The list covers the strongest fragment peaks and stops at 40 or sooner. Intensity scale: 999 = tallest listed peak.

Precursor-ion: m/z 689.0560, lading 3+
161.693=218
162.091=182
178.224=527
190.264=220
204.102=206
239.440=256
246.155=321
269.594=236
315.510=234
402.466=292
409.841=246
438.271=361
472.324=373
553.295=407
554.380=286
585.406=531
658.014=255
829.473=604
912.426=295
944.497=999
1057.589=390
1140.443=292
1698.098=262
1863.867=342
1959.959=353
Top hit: TAGLLPAIAAELDDEILLAR
Match confidence: 90%
Mods: none; Elemental formula: C92H157N23O30; Calculated monoisotopic mass: 2064.1467 Da; Mass error: -0.2 ppm; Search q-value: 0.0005; From protein: Glycerol kinase (glpK, A0R726); Neutral mass: 2064.146 Da
What each peak is:
161.693=218 none
162.091=182 none
178.224=527 none
190.264=220 none
204.102=206 none
239.440=256 none
246.155=321 y2
269.594=236 none
315.510=234 none
402.466=292 none
409.841=246 none
438.271=361 b5-H2O
472.324=373 y4
553.295=407 internal PAIAAE
554.380=286 none
585.406=531 y5
658.014=255 none
829.473=604 y7
912.426=295 none
944.497=999 y8
1057.589=390 y9
1140.443=292 none
1698.098=262 none
1863.867=342 none
1959.959=353 none

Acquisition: The sample comes from Mycolicibacterium smegmatis. Experimental condition: material: cells; genotype: ApeB-FLAG; treatment: anhydrotetracycline induction; dose: 10 ng/mL anhydrotetracycline; time: stationary phase (24 h); medium: Middlebrook 7H9 with 0.2% glycerol and 0.05% Tween 80; extract: anti-FLAG immunoprecipitation eluate. Digestion was done with trypsin. The instrument in this experiment was Orbitrap Fusion Lumos; ions were fragmented by HCD.